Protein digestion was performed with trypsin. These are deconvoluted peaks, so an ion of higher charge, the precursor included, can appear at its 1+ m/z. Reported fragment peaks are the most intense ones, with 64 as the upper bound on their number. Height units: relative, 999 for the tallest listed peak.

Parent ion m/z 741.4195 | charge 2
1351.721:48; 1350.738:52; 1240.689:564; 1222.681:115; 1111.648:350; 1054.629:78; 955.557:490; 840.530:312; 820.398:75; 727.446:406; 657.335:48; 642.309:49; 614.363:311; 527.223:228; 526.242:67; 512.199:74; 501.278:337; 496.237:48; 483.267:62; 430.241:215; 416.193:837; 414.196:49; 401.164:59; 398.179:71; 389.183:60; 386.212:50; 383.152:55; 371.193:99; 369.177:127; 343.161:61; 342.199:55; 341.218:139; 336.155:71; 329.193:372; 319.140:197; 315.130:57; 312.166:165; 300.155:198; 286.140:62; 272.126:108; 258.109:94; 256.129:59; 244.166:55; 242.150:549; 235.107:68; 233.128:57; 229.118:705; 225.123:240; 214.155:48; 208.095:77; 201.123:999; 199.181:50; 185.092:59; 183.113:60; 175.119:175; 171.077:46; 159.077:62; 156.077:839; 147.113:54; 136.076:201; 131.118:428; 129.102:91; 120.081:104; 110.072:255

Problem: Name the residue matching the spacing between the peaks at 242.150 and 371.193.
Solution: The separation is 129.043, consistent with glutamate (E) at residue mass 129.043.

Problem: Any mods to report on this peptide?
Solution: Nope.

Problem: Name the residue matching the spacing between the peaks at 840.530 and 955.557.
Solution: The spacing of 115.027 matches aspartate (D), whose residue mass is 115.027.

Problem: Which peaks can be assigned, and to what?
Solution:
175.119 y1
201.123 internal DI-28
214.155 a2
225.123 b2-17
229.118 internal DI
242.150 b2
256.129 internal TPG
258.109 internal QE
272.126 internal GVD
286.140 internal EGV
312.166 y3-17
315.130 internal QEG
329.193 y3
371.193 b3
401.164 internal EGVD
414.196 internal QEGV
430.241 y4
483.267 y5-18
501.278 y5
614.363 y6
642.309 b6
727.446 y7
840.530 y8
955.557 y9
1054.629 y10
1111.648 y11
1222.681 y12-18
1240.689 y12
1350.738 y13-18
1351.721 y13-17

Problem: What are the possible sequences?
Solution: LQEGVDILIATPGR
Estimated probability: 99%
Competing matches: nothing close

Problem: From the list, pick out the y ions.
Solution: y1, y3, y4, y5, y6, y7, y8, y9, y10, y11 and y12.